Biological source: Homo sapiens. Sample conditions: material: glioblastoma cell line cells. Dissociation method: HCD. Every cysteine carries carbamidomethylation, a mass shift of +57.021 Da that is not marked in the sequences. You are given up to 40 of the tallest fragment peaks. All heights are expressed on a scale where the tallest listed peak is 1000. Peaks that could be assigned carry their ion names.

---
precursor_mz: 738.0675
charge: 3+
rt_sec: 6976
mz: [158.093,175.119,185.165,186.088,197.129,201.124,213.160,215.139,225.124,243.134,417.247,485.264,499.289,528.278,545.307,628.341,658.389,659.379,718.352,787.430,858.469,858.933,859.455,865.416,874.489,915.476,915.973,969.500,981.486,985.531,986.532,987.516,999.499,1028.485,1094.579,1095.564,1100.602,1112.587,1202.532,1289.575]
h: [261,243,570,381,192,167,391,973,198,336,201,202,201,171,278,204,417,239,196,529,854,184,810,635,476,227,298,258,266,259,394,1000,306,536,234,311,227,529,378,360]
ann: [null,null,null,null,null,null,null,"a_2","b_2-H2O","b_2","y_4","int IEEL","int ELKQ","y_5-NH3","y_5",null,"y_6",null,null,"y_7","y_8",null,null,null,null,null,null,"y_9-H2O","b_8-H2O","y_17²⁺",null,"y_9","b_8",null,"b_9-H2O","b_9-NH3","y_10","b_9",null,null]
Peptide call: EIEELKQELIQ[Deamidated]AEIQNGVK, probability 0.80; EIEELKQELIQAEIQNGVK with an M+1 precursor, probability 0.20
Protein: Aminoacyl tRNA synthase complex-interacting multifunctional protein 1 (AIMP1, Q12904); Residues: 58-76